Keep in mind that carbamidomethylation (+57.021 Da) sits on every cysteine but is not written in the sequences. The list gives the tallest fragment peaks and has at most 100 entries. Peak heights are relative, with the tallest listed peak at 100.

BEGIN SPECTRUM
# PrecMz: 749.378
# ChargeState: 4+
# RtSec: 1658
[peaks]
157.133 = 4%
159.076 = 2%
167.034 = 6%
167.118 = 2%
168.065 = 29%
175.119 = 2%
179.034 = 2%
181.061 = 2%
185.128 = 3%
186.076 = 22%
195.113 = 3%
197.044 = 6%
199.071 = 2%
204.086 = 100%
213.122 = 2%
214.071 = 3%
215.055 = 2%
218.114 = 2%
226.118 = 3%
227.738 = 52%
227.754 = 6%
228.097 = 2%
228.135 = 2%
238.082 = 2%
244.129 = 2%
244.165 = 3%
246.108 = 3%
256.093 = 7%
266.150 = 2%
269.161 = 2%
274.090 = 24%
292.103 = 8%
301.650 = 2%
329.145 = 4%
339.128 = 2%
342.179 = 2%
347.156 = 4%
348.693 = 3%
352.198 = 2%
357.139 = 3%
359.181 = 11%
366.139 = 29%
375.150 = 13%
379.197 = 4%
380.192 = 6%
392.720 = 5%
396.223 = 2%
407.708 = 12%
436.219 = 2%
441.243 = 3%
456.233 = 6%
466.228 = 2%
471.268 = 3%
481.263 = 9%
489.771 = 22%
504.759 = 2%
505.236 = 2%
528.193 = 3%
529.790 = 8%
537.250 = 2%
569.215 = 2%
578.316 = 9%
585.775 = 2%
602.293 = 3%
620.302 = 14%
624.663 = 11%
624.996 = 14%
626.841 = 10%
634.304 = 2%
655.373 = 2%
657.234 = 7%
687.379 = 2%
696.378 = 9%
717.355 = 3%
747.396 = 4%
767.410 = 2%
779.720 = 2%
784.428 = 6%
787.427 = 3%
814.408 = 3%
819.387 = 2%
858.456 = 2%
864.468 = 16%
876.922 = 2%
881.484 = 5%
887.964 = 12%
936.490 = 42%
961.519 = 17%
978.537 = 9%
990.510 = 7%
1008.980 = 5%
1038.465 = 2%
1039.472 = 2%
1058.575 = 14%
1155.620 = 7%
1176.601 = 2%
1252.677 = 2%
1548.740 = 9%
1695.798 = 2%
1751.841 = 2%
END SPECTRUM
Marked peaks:
175.12	y1
687.38	y6
784.43	y7
392.72	y7 2+
881.48	y8
441.24	y8 2+
978.54	y9
489.77	y9 2+
185.13	b2
819.39	b17 2+
1008.98	b21 2+
767.41	y7-NH3
481.26	y9-NH3 2+
167.12	b2-H2O
396.22	b5-H2O
157.13	a2
Suggested sequence: AIASASASASGPCIHQQPPGQPPPPQLSSR, probability 60%
Observed mass: 2993.483 Da

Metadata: Peptides were produced with trypsin as the protease. Which fragmentation method? HCD.